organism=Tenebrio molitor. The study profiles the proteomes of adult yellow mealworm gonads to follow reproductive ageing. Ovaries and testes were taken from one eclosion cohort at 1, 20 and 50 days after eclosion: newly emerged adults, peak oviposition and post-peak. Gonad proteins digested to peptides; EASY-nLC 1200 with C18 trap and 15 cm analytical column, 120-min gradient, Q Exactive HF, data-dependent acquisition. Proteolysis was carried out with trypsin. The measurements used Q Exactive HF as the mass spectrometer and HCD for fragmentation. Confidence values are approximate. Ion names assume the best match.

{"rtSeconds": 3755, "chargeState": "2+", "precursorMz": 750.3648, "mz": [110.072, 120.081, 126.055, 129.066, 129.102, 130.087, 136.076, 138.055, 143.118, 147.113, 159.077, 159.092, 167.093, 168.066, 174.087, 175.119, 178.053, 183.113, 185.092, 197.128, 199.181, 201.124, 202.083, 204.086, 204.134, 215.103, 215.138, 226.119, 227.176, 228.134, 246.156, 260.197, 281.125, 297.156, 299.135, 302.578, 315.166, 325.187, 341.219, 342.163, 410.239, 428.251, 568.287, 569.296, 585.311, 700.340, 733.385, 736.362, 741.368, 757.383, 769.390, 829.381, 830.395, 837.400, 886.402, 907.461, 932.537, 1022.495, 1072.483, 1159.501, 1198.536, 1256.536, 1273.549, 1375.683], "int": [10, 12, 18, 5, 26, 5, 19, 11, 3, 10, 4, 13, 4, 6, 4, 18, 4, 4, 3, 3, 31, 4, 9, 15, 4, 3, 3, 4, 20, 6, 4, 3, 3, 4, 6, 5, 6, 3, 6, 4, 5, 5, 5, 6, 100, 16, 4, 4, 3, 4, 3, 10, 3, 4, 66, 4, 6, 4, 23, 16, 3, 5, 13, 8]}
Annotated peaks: 175.12 y1 +R | 246.16 y2 +A | 585.31 y5 +PNQ | 700.34 y6 +D | 829.38 y7 +E | 886.40 y8 +G | 1072.48 y9 +W | 1273.55 y11 +NS | 227.18 b2 +LL | 341.22 b3 +N | 428.25 b4 +S | 568.29 y5-NH3 | 342.16 y6-NH3²⁺ | 1256.54 y11-NH3 | 410.24 b4-H2O | 199.18 a2 | 174.09 internal-NS-CO | 202.08 internal-NS | 228.13 internal-LN | 297.16 internal-LNS-H2O | 315.17 internal-LNS | 159.09 imm(W)
Likeliest peptide: LLNSWGEDPNQAR [very high]
Calculated mass: 1498.7165 Da
Cleavages seen: 9 of 12
From protein: DRBM domain-containing protein (GEV33_013822, A0A8J6L7P0)
Protein's organism: Tenebrio molitor
Order taken from the database: P9-Q11